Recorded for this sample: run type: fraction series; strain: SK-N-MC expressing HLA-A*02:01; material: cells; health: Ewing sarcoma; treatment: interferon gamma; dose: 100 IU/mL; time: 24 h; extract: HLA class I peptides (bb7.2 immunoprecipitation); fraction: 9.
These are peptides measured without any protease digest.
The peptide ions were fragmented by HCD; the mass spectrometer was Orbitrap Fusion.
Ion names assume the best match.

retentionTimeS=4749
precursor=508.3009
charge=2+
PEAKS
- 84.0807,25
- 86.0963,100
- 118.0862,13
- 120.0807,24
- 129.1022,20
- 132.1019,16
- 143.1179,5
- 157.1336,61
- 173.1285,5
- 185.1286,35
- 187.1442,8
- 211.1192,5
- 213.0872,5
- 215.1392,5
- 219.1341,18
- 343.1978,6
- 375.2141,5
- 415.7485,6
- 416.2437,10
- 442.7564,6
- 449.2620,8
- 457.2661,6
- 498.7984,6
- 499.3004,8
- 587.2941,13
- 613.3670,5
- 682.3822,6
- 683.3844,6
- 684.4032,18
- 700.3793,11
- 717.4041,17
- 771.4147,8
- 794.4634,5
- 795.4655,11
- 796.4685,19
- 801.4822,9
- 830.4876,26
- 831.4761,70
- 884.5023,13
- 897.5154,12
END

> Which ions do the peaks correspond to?
132.1019: y1 +L
457.2661: y4 +PDL
613.3670: y5 +R
684.4032: y6 +A
831.4761: y7 +F
416.2437: y7(2+)
185.1286: b2 +AL
771.4147: b7
884.5023: b8 +L
442.7564: b8(2+)
157.1336: a2
499.3004: parent-18(2+)
213.0872: PD internal
375.2141: FAR internal
86.0963: imm(L/I)
120.0807: imm(F)

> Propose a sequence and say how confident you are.
ALFARPDLL
Posterior probability: 99%
Other candidates: nothing close

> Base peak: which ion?
m/z 86.0963 is labelled imm(L/I), which refers to the immonium ion of leucine or isoleucine.